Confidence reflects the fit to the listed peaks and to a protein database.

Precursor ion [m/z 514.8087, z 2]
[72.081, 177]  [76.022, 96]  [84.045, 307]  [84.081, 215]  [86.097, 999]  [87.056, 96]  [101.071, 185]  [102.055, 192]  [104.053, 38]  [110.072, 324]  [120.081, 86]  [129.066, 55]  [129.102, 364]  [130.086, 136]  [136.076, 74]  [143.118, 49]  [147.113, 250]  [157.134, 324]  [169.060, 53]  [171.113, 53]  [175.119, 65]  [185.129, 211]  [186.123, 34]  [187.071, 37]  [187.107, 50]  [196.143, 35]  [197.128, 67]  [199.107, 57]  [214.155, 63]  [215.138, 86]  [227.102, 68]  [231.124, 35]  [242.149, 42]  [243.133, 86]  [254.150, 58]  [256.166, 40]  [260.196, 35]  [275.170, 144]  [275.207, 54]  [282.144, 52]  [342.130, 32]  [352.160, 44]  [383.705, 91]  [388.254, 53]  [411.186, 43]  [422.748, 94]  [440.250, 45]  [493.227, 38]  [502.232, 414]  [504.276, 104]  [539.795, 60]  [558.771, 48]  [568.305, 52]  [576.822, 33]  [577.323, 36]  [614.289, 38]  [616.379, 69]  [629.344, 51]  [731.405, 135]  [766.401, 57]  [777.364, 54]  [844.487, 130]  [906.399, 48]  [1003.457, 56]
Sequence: ALLDAERLK
Probability: 0.99
PTMs: none
Formula: C45H81N13O14
Theoretical neutral mass: 1027.6026 Da
Error: +0.2 ppm
Explained intensity: 48%
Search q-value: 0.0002
Precursor neutral mass: 1027.603 Da
Residues whose order the peaks leave open: A1-L2, A5-R7
Identified fragments:
[72.081, 177](n/a)  [76.022, 96](n/a)  [84.045, 307](imm E-18)  [84.081, 215](imm K-17)  [86.097, 999](imm L/I)  [87.056, 96](n/a)  [101.071, 185](n/a)  [102.055, 192](imm E)  [104.053, 38](n/a)  [110.072, 324](n/a)  [120.081, 86](n/a)  [129.066, 55](n/a)  [129.102, 364](y1-18)  [130.086, 136](y1-17)  [136.076, 74](n/a)  [143.118, 49](n/a)  [147.113, 250](y1)  [157.134, 324](a2)  [169.060, 53](n/a)  [171.113, 53](n/a)  [175.119, 65](n/a)  [185.129, 211](b2)  [186.123, 34](n/a)  [187.071, 37](n/a)  [187.107, 50](n/a)  [196.143, 35](n/a)  [197.128, 67](n/a)  [199.107, 57](n/a)  [214.155, 63](n/a)  [215.138, 86](n/a)  [227.102, 68](n/a)  [231.124, 35](n/a)  [242.149, 42](n/a)  [243.133, 86](n/a)  [254.150, 58](n/a)  [256.166, 40](n/a)  [260.196, 35](y2)  [275.170, 144](n/a)  [275.207, 54](n/a)  [282.144, 52](n/a)  [342.130, 32](n/a)  [352.160, 44](n/a)  [383.705, 91](n/a)  [388.254, 53](n/a)  [411.186, 43](n/a)  [422.748, 94](y7^2)  [440.250, 45](n/a)  [493.227, 38](n/a)  [502.232, 414](n/a)  [504.276, 104](n/a)  [539.795, 60](n/a)  [558.771, 48](n/a)  [568.305, 52](n/a)  [576.822, 33](n/a)  [577.323, 36](n/a)  [614.289, 38](n/a)  [616.379, 69](y5)  [629.344, 51](n/a)  [731.405, 135](y6)  [766.401, 57](n/a)  [777.364, 54](n/a)  [844.487, 130](y7)  [906.399, 48](n/a)  [1003.457, 56](n/a)

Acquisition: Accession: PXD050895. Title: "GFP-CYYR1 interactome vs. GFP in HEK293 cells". The origin of the sample is Homo sapiens. The sample: strain: HEK293; material: cell lysate; extract: GFP-Trap affinity pull-down. Digestion was done with trypsin. Acquisition details: instrument Q Exactive HF-X, fragmentation HCD.